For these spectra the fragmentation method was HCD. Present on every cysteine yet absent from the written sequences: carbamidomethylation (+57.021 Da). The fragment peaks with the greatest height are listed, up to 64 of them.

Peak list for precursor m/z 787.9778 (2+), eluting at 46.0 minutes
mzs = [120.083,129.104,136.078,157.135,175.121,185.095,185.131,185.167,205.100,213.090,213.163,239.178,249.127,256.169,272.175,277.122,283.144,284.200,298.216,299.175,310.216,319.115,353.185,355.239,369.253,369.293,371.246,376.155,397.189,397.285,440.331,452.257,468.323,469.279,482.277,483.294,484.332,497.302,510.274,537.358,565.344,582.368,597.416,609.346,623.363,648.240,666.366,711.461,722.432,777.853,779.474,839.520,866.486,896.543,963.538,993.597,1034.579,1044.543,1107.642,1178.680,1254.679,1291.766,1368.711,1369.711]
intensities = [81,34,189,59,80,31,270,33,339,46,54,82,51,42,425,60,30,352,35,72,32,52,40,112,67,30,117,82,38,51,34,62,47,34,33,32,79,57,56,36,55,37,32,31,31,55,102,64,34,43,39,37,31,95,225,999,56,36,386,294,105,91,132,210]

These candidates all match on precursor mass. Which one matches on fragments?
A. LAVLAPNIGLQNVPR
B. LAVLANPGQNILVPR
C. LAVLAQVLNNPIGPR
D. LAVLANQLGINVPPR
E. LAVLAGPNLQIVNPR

Option: B; peptide: LAVLANPGQNILVPR.

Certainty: 99%
Assignments:
a2 157.135
y1 175.121
b2 185.131
int VL-CO 185.167
int VL 213.163
y2 272.175
int ANP 283.144
b3 284.200
int LAN 299.175
int LVP 310.216
int AVLA 355.239
a4 369.293
y3 371.246
int NPGQ 397.189
b4 397.285
a5 440.331
b5 468.323
int QNIL 469.279
y4 484.332
y9²⁺ 497.302
int PGQNI 510.274
b6-NH3 565.344
b6 582.368
y5 597.416
int PGQNIL 623.363
y6 711.461
parent-NH3²⁺ 779.474
y7 839.520
y8 896.543
y9 993.597
y10 1107.642
y11 1178.680
y12 1291.766